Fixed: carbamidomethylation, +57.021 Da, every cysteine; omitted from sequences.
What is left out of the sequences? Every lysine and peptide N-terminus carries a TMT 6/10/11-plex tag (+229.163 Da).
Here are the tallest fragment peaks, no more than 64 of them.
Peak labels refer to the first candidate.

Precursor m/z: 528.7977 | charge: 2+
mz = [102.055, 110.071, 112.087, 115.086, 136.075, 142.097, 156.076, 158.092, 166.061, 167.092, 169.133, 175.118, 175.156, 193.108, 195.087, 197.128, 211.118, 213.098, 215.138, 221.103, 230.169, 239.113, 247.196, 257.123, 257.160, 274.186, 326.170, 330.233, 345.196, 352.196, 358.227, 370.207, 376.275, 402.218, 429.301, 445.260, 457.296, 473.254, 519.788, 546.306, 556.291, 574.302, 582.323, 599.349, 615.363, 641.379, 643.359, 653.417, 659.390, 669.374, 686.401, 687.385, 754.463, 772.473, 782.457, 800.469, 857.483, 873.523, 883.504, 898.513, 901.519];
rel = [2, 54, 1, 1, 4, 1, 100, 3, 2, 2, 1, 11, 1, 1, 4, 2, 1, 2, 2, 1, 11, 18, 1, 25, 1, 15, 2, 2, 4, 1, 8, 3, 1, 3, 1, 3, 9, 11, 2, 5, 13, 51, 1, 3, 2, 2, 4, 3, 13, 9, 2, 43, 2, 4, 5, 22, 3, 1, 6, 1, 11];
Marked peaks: 156.076 = y1 | 257.123 = y2 | 370.207 = y3 | 345.196 = b1 | 402.218 = b2 | 473.254 = b3 | 574.302 = b4 | 687.385 = b5 | 800.469 = b6 | 901.519 = b7 | 239.113 = y2-H2O | 352.196 = y3-H2O | 556.291 = b4-H2O | 669.374 = b5-H2O | 782.457 = b6-H2O | 883.504 = b7-H2O | 445.260 = a3 | 546.306 = a4 | 659.390 = a5 | 772.473 = a6 | 873.523 = a7 | 519.788 = precursor-H2O++ | 197.128 = int(TI-H2O) | 215.138 = int(TI) | 110.071 = imm H | 230.169 = tag ion
Ranked matches:
1. DGATILTH (secure, 99%)
Elemental formula: C43[13C]4H78N11[15N]O15; Monoisotopic mass: 1055.5814 Da; Error: -0.5 ppm; Matched intensity: 80%; Bonds covered: 7 of 7; Measured neutral mass: 1055.581 Da; Specificity: one end was not made by the enzyme; Order not shown by the fragments: none

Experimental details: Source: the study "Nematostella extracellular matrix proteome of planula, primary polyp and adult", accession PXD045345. Sample species: Nematostella vectensis. Sample conditions: material: decellularized mesoglea (extracellular matrix). Digestion: trypsin. Data acquired on Q Exactive.